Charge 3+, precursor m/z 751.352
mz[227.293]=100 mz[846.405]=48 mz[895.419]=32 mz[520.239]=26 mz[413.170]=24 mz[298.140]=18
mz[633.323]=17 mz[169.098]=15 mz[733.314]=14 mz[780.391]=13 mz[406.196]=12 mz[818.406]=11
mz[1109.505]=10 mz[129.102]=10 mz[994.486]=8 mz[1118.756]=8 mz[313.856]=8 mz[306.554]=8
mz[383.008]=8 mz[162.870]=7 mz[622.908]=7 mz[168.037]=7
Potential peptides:
* LLHYC(mmts)GLPAEDVDFINSDGK [90%]
Chemical formula: C99H150N24O32S2; Calculated monoisotopic mass: 2251.0289 Da; Cleavages seen: 9 of 19; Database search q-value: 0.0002; Neutral mass: 2251.034 Da
Identified fragments: 129.102 -> y1-H2O; 169.098 -> int(PA); 298.140 -> int(PAE); 406.196 -> y4; 413.170 -> int(PAED); 520.239 -> y5; 633.323 -> y6; 733.314 -> b6; 780.391 -> y7; 818.406 -> a7; 846.405 -> b7; 895.419 -> y8; 994.486 -> y9; 1109.505 -> y10

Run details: Source species: Arabidopsis thaliana. Experimental condition: strain: Col-0; material: seedlings, 7-day-old; extract: streptavidin pull-down of biotinylated proteins, on-bead trypsin digest. The digest was prepared with trypsin. Recorded with HCD fragmentation (instrument: Orbitrap Exploris 480).